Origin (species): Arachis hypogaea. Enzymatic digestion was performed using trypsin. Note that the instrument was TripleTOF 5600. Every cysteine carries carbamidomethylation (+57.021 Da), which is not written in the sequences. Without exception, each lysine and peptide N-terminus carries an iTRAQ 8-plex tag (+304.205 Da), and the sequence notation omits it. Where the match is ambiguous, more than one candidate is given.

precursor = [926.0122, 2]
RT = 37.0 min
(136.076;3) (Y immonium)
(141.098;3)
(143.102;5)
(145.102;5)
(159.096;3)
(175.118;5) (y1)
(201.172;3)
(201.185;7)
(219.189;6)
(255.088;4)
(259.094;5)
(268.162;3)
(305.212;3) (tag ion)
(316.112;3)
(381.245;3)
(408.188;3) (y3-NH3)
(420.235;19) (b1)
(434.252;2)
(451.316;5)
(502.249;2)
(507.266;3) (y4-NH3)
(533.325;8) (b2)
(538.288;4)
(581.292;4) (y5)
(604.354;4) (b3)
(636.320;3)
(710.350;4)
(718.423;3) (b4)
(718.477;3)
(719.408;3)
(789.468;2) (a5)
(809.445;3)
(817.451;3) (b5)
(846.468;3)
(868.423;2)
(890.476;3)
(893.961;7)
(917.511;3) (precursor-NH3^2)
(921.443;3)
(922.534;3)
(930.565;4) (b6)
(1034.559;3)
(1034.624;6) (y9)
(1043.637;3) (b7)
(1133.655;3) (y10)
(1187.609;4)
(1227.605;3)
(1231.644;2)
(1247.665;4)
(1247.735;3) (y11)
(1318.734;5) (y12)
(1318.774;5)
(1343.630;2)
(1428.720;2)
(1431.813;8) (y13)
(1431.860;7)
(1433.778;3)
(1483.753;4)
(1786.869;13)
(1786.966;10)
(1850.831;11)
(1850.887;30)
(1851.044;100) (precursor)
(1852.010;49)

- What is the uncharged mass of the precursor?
  Neutral mass = 2 × (m/z − 1.00728) = 1850.010 Da.

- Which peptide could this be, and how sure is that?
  {"DLANVILVQGVYSR": "99%"}

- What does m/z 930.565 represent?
  The signal at m/z 930.565 corresponds to b6, namely the first 6 residues (DLANVI), charge 1+.

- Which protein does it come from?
  glycerophosphodiester phosphodiesterase (Ahy_A01g004650, A0A445EWP0), residues 130 to 143.

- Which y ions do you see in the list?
  y1, y5, y9, y10, y11, y12 and y13.